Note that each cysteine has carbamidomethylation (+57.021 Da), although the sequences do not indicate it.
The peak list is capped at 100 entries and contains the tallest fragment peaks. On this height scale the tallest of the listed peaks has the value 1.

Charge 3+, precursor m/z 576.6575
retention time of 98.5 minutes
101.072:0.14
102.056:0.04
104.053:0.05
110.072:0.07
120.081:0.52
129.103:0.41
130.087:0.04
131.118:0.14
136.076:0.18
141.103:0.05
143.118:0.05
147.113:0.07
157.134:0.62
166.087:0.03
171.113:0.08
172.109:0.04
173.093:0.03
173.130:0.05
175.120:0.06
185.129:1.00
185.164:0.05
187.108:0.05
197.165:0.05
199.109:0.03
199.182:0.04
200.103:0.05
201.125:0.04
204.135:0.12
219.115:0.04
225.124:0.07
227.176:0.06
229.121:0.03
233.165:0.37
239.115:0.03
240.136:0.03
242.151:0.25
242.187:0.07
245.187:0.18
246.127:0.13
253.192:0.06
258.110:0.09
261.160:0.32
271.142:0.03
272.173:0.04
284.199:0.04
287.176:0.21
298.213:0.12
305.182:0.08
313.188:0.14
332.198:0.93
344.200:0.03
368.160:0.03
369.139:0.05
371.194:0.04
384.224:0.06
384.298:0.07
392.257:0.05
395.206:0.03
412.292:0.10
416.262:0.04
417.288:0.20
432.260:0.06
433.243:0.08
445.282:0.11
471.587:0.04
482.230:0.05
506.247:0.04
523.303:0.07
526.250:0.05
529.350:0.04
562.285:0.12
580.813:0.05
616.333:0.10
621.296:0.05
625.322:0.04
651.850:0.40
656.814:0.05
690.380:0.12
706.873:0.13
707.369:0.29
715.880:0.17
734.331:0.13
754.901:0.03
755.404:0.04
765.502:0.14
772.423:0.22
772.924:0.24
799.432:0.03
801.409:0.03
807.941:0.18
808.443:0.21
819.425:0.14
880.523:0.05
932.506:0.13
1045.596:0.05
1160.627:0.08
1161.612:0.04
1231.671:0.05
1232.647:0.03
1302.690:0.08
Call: IALQAADLLEKEQTGK - 0.99
Theoretical neutral mass: 1726.9465 Da | Intensity explained: 55% | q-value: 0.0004 | Taxon: Marchantia polymorpha | Order not fixed by the main ion series: none
Peaks accounted for: imm. Q = 101.072 | imm. E = 102.056 | y1-H2O = 129.103 | y1-NH3 = 130.087 | y1 = 147.113 | a2 = 157.134 | internal QA-CO = 172.109 | b2 = 185.129 | y2-NH3 = 187.108 | internal LL-CO = 199.182 | internal QA = 200.103 | internal DL-CO = 201.125 | y2 = 204.135 | internal LL = 227.176 | internal DL = 229.121 | internal LQ = 242.151 | internal EQ = 258.110 | internal QAA = 271.142 | y3-H2O = 287.176 | b3 = 298.213 | y3 = 305.182 | internal ALQ = 313.188 | internal AADL = 371.194 | internal ALQA = 384.224 | y4 = 433.243 | y9 2+ = 523.303 | y5 = 562.285 | y10 2+ = 580.813 | y11 2+ = 616.333 | y12 2+ = 651.850 | y6 = 690.380 | y13-H2O 2+ = 706.873 | y13-NH3 2+ = 707.369 | y13 2+ = 715.880 | y14 2+ = 772.423 | y14 2+ isotope = 772.924 | y15-NH3 2+ = 799.432 | y7-H2O = 801.409 | y15 2+ = 807.941 | y15 2+ isotope = 808.443 | y7 = 819.425 | y8 = 932.506 | y9 = 1045.596 | y10 = 1160.627 | y12 = 1302.690

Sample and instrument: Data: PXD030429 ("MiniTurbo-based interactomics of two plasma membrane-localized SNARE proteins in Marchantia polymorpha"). Origin (species): Marchantia polymorpha. Proteins were proteolysed with trypsin. Run on Q Exactive, fragmented with HCD.